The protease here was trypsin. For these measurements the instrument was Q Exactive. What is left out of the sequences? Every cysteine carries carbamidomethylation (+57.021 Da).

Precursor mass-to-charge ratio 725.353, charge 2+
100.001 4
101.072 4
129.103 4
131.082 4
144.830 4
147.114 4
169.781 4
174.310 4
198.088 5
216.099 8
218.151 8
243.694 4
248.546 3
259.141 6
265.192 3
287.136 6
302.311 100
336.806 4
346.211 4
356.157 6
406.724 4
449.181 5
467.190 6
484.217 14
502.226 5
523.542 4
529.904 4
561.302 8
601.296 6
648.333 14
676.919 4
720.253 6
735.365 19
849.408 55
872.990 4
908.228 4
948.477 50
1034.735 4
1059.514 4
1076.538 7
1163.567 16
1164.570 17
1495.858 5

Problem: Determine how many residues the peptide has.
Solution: Number of residues: 16.

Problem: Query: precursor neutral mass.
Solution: It comes to 1448.691 Da, via (m/z − 1.00728) × 2.

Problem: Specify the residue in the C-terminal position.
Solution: Residue: lysine (K).

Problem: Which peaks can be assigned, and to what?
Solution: {"849.408": "y9", "948.477": "y10", "735.365": "y8", "1164.570": "y12+i", "1163.567": "y12", "484.217": "b6-H2O", "648.333": "y7", "561.302": "y6", "216.099": "internal SQ", "218.151": "y2", "1076.538": "y11", "259.141": "a4", "287.136": "b4", "356.157": "b5-H2O", "601.296": "b7", "502.226": "b6", "198.088": "internal SQ-H2O", "346.211": "y3", "101.072": "a2", "129.103": "y1-H2O", "1059.514": "y11-NH3", "147.114": "y1"}

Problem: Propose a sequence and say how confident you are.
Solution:
#1 AGGTSQVNSSGGTQAK: very high

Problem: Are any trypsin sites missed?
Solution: Missed cleavages: none.

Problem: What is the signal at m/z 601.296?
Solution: At m/z 601.296 the ion is b7, which denotes the first 7 residues (AGGTSQV), charge 1+.

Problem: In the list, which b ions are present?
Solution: b4, b6 and b7.

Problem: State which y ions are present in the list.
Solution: y1, y2, y3, y6, y7, y8, y9, y10, y11 and y12.